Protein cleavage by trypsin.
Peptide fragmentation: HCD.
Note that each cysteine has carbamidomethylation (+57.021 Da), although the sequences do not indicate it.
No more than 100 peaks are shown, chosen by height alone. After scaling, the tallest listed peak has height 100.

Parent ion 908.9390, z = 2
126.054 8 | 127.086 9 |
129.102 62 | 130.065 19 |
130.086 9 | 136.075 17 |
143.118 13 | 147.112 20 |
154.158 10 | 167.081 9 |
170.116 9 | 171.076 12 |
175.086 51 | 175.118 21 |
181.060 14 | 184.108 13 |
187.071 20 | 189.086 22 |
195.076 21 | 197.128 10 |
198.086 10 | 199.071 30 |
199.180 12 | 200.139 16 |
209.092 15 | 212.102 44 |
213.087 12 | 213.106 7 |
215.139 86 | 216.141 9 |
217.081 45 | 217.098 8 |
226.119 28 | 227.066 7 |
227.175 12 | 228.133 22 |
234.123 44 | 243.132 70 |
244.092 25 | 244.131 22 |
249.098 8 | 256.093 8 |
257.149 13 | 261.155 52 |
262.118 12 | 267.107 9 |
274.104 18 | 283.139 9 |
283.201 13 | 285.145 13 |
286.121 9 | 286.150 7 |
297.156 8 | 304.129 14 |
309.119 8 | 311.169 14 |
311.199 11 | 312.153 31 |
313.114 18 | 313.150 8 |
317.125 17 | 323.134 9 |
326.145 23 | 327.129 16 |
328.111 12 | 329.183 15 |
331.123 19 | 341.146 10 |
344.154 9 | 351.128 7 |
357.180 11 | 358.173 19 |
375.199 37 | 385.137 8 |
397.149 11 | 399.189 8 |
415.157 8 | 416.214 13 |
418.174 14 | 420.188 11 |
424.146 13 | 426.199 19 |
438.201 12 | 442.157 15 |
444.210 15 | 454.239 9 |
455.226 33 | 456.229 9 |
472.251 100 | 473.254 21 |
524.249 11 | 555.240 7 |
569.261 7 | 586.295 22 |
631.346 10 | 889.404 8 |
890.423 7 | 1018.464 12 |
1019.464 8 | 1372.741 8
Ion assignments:
147.112 y1
261.155 y2
375.199 y3
472.251 y4
586.295 y5
889.404 y7
1018.464 y8
243.132 b2
129.102 y1-18
130.086 y1-17
244.131 y2-17
358.173 y3-17
454.239 y4-18
455.226 y4-17
569.261 y5-17
312.153 b3-18
555.240 b6-18
215.139 a2
228.133 internal GGL
244.092 internal EGG
256.093 internal SEG-18
274.104 internal SEG
326.145 internal NPN
331.123 internal SEGG
418.174 internal TW[Oxidation]N
216.141 a2 isotope
456.229 y4-17 isotope
473.254 y4 isotope
1019.464 y8 isotope
Top hit: IESEGGLIETW[Oxidation]NPNNK
Match probability: 0.90
Competing matches: -
Molecular formula: C78H121N21O29
Mass error: -0.3 ppm
Order not fixed by the main ion series: I1-E2, S3-I8, T10-W11